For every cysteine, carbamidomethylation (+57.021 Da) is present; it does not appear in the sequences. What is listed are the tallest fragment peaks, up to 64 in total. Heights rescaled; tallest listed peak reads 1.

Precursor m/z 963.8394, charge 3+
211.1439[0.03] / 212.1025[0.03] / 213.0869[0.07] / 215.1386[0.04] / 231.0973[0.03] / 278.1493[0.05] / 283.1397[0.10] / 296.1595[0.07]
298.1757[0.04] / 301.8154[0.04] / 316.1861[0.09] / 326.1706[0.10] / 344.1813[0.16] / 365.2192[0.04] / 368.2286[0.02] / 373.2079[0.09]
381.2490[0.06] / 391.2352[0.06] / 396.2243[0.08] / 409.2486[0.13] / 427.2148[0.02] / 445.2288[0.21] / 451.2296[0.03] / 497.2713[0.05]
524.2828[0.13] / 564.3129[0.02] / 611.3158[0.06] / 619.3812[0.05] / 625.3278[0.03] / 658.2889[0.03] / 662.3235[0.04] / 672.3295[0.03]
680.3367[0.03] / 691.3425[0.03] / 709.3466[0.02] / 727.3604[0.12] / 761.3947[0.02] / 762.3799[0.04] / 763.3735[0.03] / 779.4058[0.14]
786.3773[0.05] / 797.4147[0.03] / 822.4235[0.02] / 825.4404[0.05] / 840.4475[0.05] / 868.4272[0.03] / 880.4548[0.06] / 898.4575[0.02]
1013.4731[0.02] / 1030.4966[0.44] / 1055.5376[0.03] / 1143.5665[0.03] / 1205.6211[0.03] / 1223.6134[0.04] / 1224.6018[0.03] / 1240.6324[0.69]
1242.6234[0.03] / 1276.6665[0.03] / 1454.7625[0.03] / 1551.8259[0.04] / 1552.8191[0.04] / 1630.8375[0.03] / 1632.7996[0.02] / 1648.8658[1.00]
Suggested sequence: (+42.01)-STITPNALQSSVPPTIPLPFNGNQPEK
Match confidence: 99%
Modified residues: acetylation on the N-terminus
Molecular formula: C129H205N33O42
Intensity explained: 76%
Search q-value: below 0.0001
Protein match: Cleavage and polyadenylation specificity factor subunit 5 (SMACR_01968, A0A8S8ZQR3)
Residues: 2-28
Observed mass: 2888.496 Da
Annotated peaks: 211.14 internal-IP | 212.10 internal-PN | 213.09 b2-H2O | 215.14 internal-TI | 231.10 b2 | 278.15 internal-PPT-H2O | 283.14 internal-PNA | 296.16 internal-PPT | 316.19 a3 | 326.17 b3-H2O | 344.18 b3 | 373.21 y3 | 396.22 internal-PNAL | 427.21 b4-H2O | 445.23 b4 | 524.28 internal-PNALQ | 611.32 internal-PNALQS | 619.38 internal-PPTIPL | 658.29 internal-PFNGNQ | 672.33 y6 | 709.35 b7-H2O | 727.36 b7 | 786.38 y7 | 840.45 b8 | 1013.47 y9-NH3 | 1030.50 y9 | 1055.54 b10 | 1224.60 b12-NH3 | 1240.63 y11 | 1454.76 y13 | 1551.83 y14 | 1552.82 y14 13C | 1648.87 y15

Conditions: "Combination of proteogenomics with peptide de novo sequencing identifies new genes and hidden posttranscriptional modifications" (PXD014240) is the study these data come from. Sample from Sordaria macrospora. Conditions of this sample: strain: R19027 (wild type); genotype: wild type; genome: PRJNA391581; material: mycelium; time: 7 days; medium: BMM liquid medium; method: trypsin digestion, pH 8. Digestion enzyme: trypsin.